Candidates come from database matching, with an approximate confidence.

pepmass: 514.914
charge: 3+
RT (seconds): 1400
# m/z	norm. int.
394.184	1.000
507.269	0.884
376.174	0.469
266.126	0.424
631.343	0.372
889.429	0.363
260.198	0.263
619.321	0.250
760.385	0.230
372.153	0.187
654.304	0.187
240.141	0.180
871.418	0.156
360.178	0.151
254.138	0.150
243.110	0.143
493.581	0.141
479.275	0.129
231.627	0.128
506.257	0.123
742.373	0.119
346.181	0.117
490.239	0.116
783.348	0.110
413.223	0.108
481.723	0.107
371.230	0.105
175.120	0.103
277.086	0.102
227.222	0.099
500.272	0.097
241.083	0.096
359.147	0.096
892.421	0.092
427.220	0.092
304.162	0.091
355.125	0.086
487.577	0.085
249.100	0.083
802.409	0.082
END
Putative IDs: {"HQQLM[Oxidation]EENQELK": 0.99}
Mods: oxidation on M5
Share of listed intensity explained: 74%
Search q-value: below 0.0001
Taxon: Danio rerio
Precursor neutral mass: 1541.720 Da
Fragment matches:
ion	m/z
y2	260.20
y5	631.34
y6	760.39
y7	889.43
b2	266.13
b3	394.18
b4	507.27
b4++	254.14
b5	654.30
b6	783.35
y3-H2O	371.23
y4-NH3	500.27
y6-H2O	742.37
y7-H2O	871.42
b2-NH3	249.10
b3-H2O	376.17
b4-NH3	490.24
a4	479.28
p-CH4SO+++	493.58
internal NQ	243.11
internal M[Oxidation]E	277.09
internal ENQ	372.15

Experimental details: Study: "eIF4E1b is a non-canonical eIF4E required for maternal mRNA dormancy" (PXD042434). The sample was prepared from Danio rerio. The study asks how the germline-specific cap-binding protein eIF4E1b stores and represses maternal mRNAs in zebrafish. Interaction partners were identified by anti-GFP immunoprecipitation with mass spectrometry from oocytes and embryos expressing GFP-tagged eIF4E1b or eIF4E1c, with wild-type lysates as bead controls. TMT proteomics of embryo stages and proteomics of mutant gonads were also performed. Digested with trypsin. Fragmentation type: HCD.